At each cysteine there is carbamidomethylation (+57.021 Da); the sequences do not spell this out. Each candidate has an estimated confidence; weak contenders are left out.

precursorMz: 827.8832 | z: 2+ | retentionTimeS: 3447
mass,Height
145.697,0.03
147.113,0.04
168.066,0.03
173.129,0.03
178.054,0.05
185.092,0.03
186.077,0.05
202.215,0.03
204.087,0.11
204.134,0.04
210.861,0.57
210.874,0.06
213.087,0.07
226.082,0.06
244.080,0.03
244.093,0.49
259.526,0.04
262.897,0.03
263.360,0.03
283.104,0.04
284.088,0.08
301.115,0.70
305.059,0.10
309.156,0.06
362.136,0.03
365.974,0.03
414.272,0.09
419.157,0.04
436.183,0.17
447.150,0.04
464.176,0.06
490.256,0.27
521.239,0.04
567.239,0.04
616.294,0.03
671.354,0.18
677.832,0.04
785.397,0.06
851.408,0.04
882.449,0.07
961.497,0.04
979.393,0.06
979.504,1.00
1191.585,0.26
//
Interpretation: DQGYPDPPNPCPLGK 0.99
Elemental formula: C72H107N19O24S
Calculated mass: 1653.7457 Da
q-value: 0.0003
Species: Mus musculus
Measured neutral mass: 1653.752 Da
Order not shown by the fragments: D1-Q2, P5-D6, P10-C11, P12-L13
Marked peaks:
147.113  y1
204.134  y2
414.272  y4
671.354  y6
785.397  y7
882.449  y8
979.504  y9
490.256  y9^2
1191.585  y11
677.832  y12^2
244.093  b2
301.115  b3
464.176  b4
226.082  b2-H2O
283.104  b3-H2O
284.088  b3-NH3
447.150  b4-NH3
436.183  a4
185.092  internal PD-CO
213.087  internal PD
309.156  internal PPN
521.239  internal PDPPN

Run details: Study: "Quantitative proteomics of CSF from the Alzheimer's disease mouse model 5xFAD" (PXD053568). The origin of the sample is Mus musculus. Sample conditions: material: cerebrospinal fluid. Protease for the digest: trypsin. Tandem mass spectra were obtained on Q Exactive HF by means of HCD fragmentation.